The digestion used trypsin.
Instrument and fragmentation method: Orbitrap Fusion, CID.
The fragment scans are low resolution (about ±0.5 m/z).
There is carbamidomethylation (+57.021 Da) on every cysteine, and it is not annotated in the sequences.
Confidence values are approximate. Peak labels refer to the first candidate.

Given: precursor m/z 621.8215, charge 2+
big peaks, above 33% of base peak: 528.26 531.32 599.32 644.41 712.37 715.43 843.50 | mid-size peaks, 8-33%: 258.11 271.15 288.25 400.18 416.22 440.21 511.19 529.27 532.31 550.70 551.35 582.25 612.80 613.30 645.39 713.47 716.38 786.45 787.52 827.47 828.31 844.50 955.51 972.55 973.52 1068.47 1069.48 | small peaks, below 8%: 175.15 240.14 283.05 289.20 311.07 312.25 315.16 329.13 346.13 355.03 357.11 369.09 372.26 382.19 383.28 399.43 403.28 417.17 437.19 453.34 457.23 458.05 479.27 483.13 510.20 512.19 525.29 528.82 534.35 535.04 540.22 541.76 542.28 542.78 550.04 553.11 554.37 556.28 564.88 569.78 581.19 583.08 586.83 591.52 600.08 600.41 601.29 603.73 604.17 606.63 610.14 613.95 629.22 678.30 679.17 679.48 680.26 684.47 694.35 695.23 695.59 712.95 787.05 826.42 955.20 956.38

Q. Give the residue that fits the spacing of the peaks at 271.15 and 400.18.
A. Measured gap 129.03 versus residue mass 129.04: a match to glutamate (E).

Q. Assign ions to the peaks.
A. 175.15 y1+, 271.15 b3+, 288.25 y2+, 372.26 a4+, 382.19 b4-H2O+, 383.28 b4-NH3+, 400.18 b4+, 416.22 y3+, 417.17 y3+ iso1, 440.21 b5-NH3+, 457.23 b5+, 458.05 b5+ iso1, 510.20 b6-H2O+, 511.19 b6-NH3+, 512.19 b6-NH3+ iso1, 528.26 b6+, 531.32 y4+, 532.31 y4+ iso1, 582.25 b7-NH3+, 583.08 b7-NH3+ iso1, 599.32 b7+, 612.80 p-H2O++, 644.41 y5+, 645.39 y5+ iso1, 694.35 b8-H2O+, 712.37 b8+, 715.43 y6+, 716.38 y6+ iso1, 786.45 y7+, 826.42 y8-NH3+, 827.47 b9+, 828.31 b9+ iso1, 843.50 y8+, 844.50 y8+ iso1, 955.51 b10+, 956.38 b10+ iso1, 972.55 y9+, 973.52 y9+ iso1, 1068.47 b11+, 1069.48 b11+ iso1

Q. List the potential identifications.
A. AAQEGAALDQLR, 0.99

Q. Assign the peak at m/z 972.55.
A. Identity of m/z 972.55: y9+ - the last 9 residues (EGAALDQLR), charge 1+.

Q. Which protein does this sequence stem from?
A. LOV domain-containing protein (AB1Y20_009768, A0AB34K2J2), residues 142 to 153.

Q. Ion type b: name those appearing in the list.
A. b3, b4, b5, b6, b7, b8, b9, b10 and b11.